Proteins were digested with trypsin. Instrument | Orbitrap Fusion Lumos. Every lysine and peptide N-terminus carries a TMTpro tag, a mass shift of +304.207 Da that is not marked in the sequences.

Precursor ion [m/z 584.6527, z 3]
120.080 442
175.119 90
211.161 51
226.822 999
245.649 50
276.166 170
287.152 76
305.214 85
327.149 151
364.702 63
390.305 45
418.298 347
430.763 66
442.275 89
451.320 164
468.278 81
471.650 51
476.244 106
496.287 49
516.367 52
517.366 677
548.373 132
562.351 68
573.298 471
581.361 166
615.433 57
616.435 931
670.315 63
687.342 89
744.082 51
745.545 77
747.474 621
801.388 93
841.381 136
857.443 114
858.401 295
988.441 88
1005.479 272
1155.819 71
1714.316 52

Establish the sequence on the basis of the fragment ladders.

A neutral mass of 1750.936 Da follows from the precursor at m/z 584.6527 with charge 3+.

From the C-terminus, the y series, with water plus one proton (19.018) as its origin:
y1 175.119: +156.101 = R
y2 276.166: +101.047 = T
y4 476.244: +200.078 = perhaps A + E, or C + P (order unknown)
y5 573.298: +97.054 = P
y6 687.342: +114.044 = N
y7 801.388: +114.046 = N
y8 858.401: +57.013 = G
y9 1005.479: +147.078 = F
Gap from the last y ion to MH+: 746.46 = an unresolved gap

b series, N-terminal end first, starting from the mass of a proton (1.007):
b1 418.298: +417.291 = L/I with the terminal +304.21
b2 517.366: +99.068 = V
b3 616.435: +99.069 = V
b4 747.474: +131.039 = M

Reading, N- to C-terminus: LVVMFGNNP[gap 200.078]TR (unresolved stretches are given as masses). Mass does not tell L from I, so L stands for either.

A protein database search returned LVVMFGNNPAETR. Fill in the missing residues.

The gap of 200.078 is AE, calculated 200.080.
Calculated mass 1750.936 Da; observed 1750.936 Da.

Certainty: confident, 99%
Matched peaks: 175.119 y1 | 276.166 y2 | 476.244 y4 | 573.298 y5 | 287.152 y5++ | 687.342 y6 | 801.388 y7 | 858.401 y8 | 1005.479 y9 | 418.298 b1 | 517.366 b2 | 616.435 b3 | 747.474 b4 | 670.315 y6-NH3 | 841.381 y8-NH3 | 988.441 y9-NH3 | 390.305 a1 | 120.080 imm. F | 305.214 tag ion